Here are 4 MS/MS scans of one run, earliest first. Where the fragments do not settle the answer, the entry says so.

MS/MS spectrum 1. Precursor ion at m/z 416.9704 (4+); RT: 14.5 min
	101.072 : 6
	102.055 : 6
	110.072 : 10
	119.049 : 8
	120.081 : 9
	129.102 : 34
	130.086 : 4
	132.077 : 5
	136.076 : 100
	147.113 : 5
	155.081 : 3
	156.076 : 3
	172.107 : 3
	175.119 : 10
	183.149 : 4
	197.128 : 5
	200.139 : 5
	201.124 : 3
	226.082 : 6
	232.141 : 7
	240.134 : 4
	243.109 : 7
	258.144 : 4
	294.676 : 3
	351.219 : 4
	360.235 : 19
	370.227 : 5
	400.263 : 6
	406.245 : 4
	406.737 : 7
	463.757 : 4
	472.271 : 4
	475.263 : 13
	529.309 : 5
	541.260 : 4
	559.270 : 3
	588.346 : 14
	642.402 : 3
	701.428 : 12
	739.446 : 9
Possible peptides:
1. AKEETYNQLLDKGR (firm, 99%)
Calculated mass: 1663.8529 Da
Cleavages seen: 9 of 13
Species: Homo sapiens
Residues the ladder does not order: A1-K2, E3-T5, N7-Q8
Marked peaks: {"101.072": "immonium Q", "102.055": "immonium E", "136.076": "immonium Y", "172.107": "y3-NH3(2+)", "175.119": "y1", "200.139": "b2", "232.141": "y2", "240.134": "KE-H2O internal", "243.109": "NQ internal", "258.144": "KE internal", "294.676": "y5(2+)", "351.219": "y6(2+)", "360.235": "y3", "406.245": "y7-H2O(2+)", "406.737": "y7-NH3(2+)", "463.757": "y8-NH3(2+)", "472.271": "y8(2+)", "475.263": "y4", "541.260": "b5-H2O", "559.270": "b5", "588.346": "y5", "701.428": "y6"}

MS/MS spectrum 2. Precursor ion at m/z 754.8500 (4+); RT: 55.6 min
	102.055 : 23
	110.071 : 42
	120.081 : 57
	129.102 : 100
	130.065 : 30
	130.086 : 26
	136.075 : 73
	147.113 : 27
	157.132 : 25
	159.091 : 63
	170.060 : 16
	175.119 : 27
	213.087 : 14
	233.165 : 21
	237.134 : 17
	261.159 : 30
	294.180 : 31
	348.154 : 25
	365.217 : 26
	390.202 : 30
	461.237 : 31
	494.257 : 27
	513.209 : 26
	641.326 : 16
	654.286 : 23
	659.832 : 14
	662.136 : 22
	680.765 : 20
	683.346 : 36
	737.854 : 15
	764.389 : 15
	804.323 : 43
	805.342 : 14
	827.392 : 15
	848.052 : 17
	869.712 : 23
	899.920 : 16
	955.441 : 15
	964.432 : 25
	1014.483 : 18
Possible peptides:
1. HVEM(ox)YQWVETEESREYTEDGQVKK (good, 90%)
Calculated mass: 3015.3556 Da
Cleavages seen: 6 of 23
Species: Homo sapiens
Residues the ladder does not order: H1-V2, E3-M4, Y5-Q6, W7-V8, T10-K23
Marked peaks: {"102.055": "immonium E", "110.071": "immonium H", "129.102": "y1-H2O", "130.086": "y1-NH3", "136.075": "immonium Y", "147.113": "y1", "159.091": "immonium W", "237.134": "b2", "513.209": "b4", "804.323": "b6", "899.920": "y15(2+)", "955.441": "y16-H2O(2+)", "964.432": "y16(2+)"}

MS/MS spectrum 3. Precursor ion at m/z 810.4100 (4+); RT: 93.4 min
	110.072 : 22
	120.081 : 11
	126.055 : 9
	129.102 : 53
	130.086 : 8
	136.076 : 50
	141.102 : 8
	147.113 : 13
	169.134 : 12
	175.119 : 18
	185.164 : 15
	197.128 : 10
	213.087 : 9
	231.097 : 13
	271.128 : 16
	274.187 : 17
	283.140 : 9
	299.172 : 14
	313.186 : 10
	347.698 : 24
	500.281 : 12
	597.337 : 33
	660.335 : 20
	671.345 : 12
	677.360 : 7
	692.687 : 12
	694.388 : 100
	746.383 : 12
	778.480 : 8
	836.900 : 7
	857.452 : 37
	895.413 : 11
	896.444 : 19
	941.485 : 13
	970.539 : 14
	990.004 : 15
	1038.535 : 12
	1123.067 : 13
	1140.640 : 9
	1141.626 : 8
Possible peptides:
1. GDGVTPPAGTAAPAPPPLSQDVPGRADTSQPSAR (tentative, 60%)
Marked peaks: {"175.119": "y1", "660.335": "y19(3+)", "671.345": "y13(2+)", "692.687": "y20(3+)", "746.383": "y7", "941.485": "y18(2+)", "990.004": "y19(2+)", "1038.535": "y20(2+)"}

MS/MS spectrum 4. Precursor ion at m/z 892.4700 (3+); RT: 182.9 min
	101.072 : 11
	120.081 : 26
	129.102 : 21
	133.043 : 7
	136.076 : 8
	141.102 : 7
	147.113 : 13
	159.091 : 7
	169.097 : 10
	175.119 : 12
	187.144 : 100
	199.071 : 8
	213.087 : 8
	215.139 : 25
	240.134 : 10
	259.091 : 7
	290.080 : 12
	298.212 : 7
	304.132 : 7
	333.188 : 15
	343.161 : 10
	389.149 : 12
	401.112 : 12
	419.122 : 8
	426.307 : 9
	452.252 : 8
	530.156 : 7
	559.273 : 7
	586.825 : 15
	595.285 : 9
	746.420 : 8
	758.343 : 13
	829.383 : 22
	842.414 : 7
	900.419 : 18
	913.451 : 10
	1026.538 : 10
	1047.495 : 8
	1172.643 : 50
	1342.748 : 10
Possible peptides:
1. TIEEC(cam)EVILM(ox)VGLPGSGKTQWALK (tentative, 60%)
Marked peaks: {"101.072": "immonium Q", "129.102": "y1-H2O", "133.043": "immonium C(cam)", "147.113": "y1", "159.091": "immonium W", "187.144": "a2", "215.139": "b2", "304.132": "M(ox)VG internal", "389.149": "C(cam)EV internal", "401.112": "EEC(cam)-H2O internal", "419.122": "EEC(cam) internal", "586.825": "y11(2+)", "746.420": "y6", "1172.643": "y11", "1342.748": "y13"}

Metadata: The biological source of the sample is Homo sapiens. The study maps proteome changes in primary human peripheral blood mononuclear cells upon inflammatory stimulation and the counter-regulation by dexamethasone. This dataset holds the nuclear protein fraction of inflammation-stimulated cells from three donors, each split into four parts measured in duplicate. The sample: material: peripheral blood mononuclear cells; treatment: inflammatory stimulation; extract: nuclear proteins; method: Q Exactive LC-MS/MS. Protein digestion was performed with trypsin. The spectra were recorded with HCD fragmentation.